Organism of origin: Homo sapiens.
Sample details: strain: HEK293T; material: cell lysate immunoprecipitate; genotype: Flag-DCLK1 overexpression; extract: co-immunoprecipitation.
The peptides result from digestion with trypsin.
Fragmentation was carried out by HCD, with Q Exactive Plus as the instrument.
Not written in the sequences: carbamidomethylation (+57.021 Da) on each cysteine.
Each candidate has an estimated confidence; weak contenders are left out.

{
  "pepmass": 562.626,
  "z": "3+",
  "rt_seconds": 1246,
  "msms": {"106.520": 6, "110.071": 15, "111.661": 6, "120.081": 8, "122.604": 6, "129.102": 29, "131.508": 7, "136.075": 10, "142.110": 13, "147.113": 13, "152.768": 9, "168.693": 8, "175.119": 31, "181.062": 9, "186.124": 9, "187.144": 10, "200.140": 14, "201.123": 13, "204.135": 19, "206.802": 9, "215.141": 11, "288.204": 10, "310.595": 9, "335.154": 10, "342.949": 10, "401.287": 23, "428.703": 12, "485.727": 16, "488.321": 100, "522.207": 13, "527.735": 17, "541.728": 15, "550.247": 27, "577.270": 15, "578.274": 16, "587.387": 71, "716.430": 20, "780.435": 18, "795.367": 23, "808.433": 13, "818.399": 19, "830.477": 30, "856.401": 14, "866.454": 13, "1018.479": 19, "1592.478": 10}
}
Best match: GKEHM[Dioxidation]IQNEVSILR
Confidence in the match: 0.85
Alternative assignments: anything else (prob. 0.15)
Molecular formula: C70H120N22O24S
Theoretical neutral mass: 1684.8567 Da
From protein: Serine/threonine-protein kinase DCLK1 (DCLK1, O15075)
Species: Homo sapiens
Fragment ions:
  175.119 y1
  288.204 y2
  401.287 y3
  488.321 y4
  587.387 y5
  716.430 y6
  830.477 y7
  186.124 b2
  856.401 b7
  428.703 b7(2+)
  485.727 b8(2+)
  550.247 b9(2+)
  541.728 b9-NH3(2+)
  201.123 internal-SI
  110.071 immonium H